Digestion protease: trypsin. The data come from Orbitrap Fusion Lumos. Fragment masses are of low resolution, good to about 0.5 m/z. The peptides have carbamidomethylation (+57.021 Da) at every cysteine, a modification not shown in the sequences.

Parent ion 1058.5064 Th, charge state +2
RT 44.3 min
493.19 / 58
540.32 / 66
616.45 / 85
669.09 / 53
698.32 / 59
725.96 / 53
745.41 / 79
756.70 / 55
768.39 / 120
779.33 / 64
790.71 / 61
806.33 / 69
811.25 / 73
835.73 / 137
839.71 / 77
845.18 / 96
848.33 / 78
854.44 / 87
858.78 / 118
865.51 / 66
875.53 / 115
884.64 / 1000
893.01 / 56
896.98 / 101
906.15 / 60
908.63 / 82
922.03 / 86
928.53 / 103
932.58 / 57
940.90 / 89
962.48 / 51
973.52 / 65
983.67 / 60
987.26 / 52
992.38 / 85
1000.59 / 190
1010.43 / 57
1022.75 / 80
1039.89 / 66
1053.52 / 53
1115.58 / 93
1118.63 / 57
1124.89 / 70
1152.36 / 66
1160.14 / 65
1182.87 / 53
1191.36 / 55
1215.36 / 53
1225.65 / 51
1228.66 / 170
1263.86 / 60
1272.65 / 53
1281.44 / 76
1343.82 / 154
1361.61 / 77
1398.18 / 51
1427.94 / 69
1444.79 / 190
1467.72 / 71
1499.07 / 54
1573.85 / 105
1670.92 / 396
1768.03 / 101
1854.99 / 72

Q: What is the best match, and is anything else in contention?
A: TCSPPETDLDAALEWLAAR, 99%

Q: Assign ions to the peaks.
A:
| m/z | ion |
|---|---|
| 616.45 | y5 |
| 858.78 | y7 |
| 875.53 | y16-H2O^2+ |
| 884.64 | y16^2+ |
| 973.52 | a9 |
| 1000.59 | y9 |
| 1115.58 | y10 |
| 1228.66 | y11 |
| 1343.82 | y12 |
| 1444.79 | y13 |
| 1573.85 | y14 |
| 1670.92 | y15 |
| 1768.03 | y16 |
| 1854.99 | y17 |